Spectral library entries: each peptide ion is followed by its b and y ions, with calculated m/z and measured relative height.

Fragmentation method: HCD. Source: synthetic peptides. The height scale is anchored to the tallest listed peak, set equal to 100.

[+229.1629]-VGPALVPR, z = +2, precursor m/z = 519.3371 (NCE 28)
175.12 27 y1
272.17 42 y2
329.24 93 b1
371.24 8 y3
386.26 32 b2
484.32 5 y4
554.35 24 b4
652.41 27 y6
667.43 63 b5
709.44 100 y7
766.50 96 b6

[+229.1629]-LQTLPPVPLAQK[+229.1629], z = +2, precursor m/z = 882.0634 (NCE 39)
343.25 39 b1
376.28 30 y1
471.31 50 b2
504.33 27 y2
539.84 18 y8^2
572.36 100 b3
575.37 29 y3
685.44 77 b4
688.46 3 y4
782.50 7 b5
785.51 90 y5
884.58 6 y6
978.62 6 b7
981.63 17 y7
1078.68 80 y8
1191.77 4 y9
1292.81 3 y10

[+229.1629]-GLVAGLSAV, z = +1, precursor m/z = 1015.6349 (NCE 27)
287.19 7 b1
400.28 35 b2
499.34 85 b3
517.30 2 y6
570.38 73 b4
616.37 2 y7
627.40 50 b5
729.45 1 y8
740.49 100 b6
827.52 65 b7
898.56 55 b8

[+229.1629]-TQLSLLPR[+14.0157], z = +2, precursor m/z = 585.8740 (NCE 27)
189.13 23 y1
286.19 25 y2
331.22 28 b1
399.27 11 y3
459.28 23 b2
512.36 7 y4
572.36 15 b3
599.39 25 y5
659.39 18 b4
712.47 19 y6
772.48 39 b5
840.53 29 y7
885.56 100 b6
982.61 8 b7

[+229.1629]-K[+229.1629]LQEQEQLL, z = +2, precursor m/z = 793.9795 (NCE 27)
132.10 1 y1
245.19 2 y2
373.24 2 y3
479.31 5 b4^2
543.34 7 b5^2
587.43 4 b1
607.86 25 b6^2
630.35 1 y5
671.89 93 b7^2
700.51 2 b2
728.43 100 b8^2
828.57 2 b3
957.61 3 b4
1085.67 2 b5
1214.71 4 b6
1342.77 1 b7

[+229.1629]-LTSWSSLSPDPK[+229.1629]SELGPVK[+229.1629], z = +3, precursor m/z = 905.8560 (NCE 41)
343.25 81 b1
376.28 100 y1
444.30 50 b2
475.34 11 y2
531.33 62 b3
572.40 33 y3
629.42 43 y4
706.95 12 y9^2
717.41 26 b4
742.50 15 y5
804.45 35 b5
871.55 5 y6
891.48 26 b6
958.58 11 y7
1004.56 7 b7
1091.59 9 b8
1303.67 6 b10

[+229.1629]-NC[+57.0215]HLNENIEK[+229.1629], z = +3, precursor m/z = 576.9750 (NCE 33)
321.15 69 b3^2
376.28 50 y1
377.70 31 b4^2
434.72 69 b5^2
499.24 62 b6^2
504.24 25 b2
505.32 100 y2
544.81 25 y7^2
556.26 62 b7^2
612.80 12 b8^2
618.40 38 y3
641.30 69 b3
732.45 38 y4
754.39 12 b4
861.49 19 y5
975.53 25 y6
997.47 12 b6

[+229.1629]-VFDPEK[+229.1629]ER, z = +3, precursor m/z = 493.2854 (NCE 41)
175.12 38 y1
304.16 2 y2
329.24 24 b1
331.21 12 y3^2
395.73 3 y4^2
444.26 100 y5^2
476.31 15 b2
575.31 2 y7^2
587.85 1 b6^2
591.33 73 b3
652.37 1 b7^2
817.43 1 b5
887.51 5 y5
1002.54 1 y6
1149.61 2 y7

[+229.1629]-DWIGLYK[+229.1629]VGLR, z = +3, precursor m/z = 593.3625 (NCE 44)
175.12 83 y1
288.20 5 y2
345.20 100 b1
401.28 4 y5^2
444.29 16 y4
482.81 5 y6^2
531.28 66 b2
539.35 3 y7^2
567.86 15 y8^2
624.41 11 y9^2
644.36 22 b3
667.90 26 b7^2
701.38 51 b4
717.45 25 y10^2
745.94 8 b9^2
801.55 4 y5
802.48 8 b10^2
814.47 23 b5
964.61 9 y6
977.53 12 b6
1077.70 4 y7
1134.72 21 y8
1247.80 6 y9